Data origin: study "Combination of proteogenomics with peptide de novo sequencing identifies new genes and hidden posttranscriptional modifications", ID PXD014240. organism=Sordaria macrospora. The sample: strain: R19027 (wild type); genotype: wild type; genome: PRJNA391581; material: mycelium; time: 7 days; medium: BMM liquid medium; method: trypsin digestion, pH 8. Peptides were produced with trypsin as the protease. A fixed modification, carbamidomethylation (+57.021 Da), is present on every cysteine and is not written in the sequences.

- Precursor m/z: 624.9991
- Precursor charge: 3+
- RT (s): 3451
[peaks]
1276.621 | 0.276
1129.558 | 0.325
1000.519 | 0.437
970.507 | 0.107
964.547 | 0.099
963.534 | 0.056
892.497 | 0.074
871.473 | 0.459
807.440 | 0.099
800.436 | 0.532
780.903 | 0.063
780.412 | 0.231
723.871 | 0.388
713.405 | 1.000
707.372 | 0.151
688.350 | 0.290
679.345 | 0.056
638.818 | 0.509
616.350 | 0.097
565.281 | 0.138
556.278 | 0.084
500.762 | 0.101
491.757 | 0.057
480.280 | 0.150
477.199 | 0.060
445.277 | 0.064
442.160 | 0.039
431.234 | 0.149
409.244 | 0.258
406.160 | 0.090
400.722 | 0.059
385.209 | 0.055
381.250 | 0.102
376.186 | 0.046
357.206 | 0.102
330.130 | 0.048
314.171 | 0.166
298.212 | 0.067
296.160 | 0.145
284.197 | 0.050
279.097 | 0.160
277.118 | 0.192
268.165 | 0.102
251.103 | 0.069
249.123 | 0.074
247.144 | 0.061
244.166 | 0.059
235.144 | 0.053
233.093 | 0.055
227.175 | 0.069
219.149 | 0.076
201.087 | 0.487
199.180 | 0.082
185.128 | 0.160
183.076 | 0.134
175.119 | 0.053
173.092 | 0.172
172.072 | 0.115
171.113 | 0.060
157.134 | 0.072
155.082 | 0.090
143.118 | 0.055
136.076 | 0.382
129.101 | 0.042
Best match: EAILAVFEEASPGKGQAR
Estimated confidence: 0.99
Modifications: none
Chemical formula: C82H133N23O27
Matched intensity: 81%
From protein: DUF1749-domain-containing protein (SMACR_12611, A0A8S8ZPE4)
Taxon: Sordaria macrospora
Residues whose order the peaks leave open: E1-A2, G13-K14, G15-A17
Marked peaks: 143.118 (internal AV-CO) | 155.082 (internal PG) | 157.134 (internal AI-CO) | 171.113 (internal AV) | 173.092 (a2) | 175.119 (y1) | 183.076 (b2-H2O) | 185.128 (internal AI) | 199.180 (internal IL-CO) | 201.087 (b2) | 219.149 (internal VF-CO) | 227.175 (internal IL) | 247.144 (internal VF) | 249.123 (internal FE-CO) | 277.118 (internal FE) | 284.197 (internal LAV) | 296.160 (b3-H2O) | 298.212 (internal AIL) | 314.171 (b3) | 330.130 (internal EEA) | 357.206 (y7²⁺) | 376.186 (internal VFE) | 400.722 (y8²⁺) | 406.160 (internal FEE) | 409.244 (b4-H2O) | 431.234 (y4) | 477.199 (internal FEEA) | 480.280 (b5-H2O) | 491.757 (y10-H2O²⁺) | 500.762 (y10²⁺) | 556.278 (y11-H2O²⁺) | 565.281 (y11²⁺) | 616.350 (y6) | 638.818 (y12²⁺) | 679.345 (y13-H2O²⁺) | 688.350 (y13²⁺) | 713.405 (y7) | 723.871 (y14²⁺) | 780.412 (y15²⁺) | 800.436 (y8) | 871.473 (y9) | 1000.519 (y10) | 1129.558 (y11) | 1276.621 (y12)